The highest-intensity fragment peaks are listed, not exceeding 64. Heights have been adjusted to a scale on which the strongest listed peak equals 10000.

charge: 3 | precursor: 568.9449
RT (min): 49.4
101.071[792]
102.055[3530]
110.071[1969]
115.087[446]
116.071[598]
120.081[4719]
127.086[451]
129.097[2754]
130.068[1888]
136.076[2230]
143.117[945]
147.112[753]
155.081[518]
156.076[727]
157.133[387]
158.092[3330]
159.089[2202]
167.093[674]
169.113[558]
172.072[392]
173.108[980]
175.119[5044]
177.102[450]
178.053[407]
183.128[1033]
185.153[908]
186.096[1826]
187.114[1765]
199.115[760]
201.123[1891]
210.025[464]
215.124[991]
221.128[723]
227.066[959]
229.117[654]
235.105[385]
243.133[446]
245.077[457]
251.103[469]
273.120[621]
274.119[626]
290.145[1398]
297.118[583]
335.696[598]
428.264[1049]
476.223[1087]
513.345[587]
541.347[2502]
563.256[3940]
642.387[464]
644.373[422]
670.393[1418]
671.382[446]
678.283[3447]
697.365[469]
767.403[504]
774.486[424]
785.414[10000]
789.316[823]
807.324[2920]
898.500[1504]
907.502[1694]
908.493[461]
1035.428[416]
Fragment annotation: y1 = 175.12, y2 = 290.15, y3 = 476.22, y4 = 563.26, y5 = 678.28, y6 = 807.32, y8 = 1035.43, b3 = 428.26, b4 = 541.35, b5 = 670.39, b5^2 = 335.70, b6 = 785.41, b7 = 898.50, y1-17 = 158.09, y2-17 = 273.12, y6-18 = 789.32, b6-18 = 767.40, int DL-28 = 201.12, int ED-18 = 227.07, int DL = 229.12, int LE = 243.13, int ED = 245.08, int SW = 274.12, imm(E) = 102.06, imm(W) = 159.09
Ranking:
1. [Carbamidomethyl]-RLTLEDLEDSWDR: 0.70
Neutral mass: 1703.813 Da

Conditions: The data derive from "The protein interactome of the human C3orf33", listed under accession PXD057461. Origin (species): Homo sapiens. Sample conditions: strain: U2OS; material: cells; genotype: stable expression of 3xFlag-tagged C3orf33; treatment: anti-Flag affinity purification; medium: DMEM high glucose with 10% FBS; extract: anti-Flag bead eluate (3xFlag peptide competition). Proteins were cut into peptides with trypsin. Analysis was carried out on Q Exactive.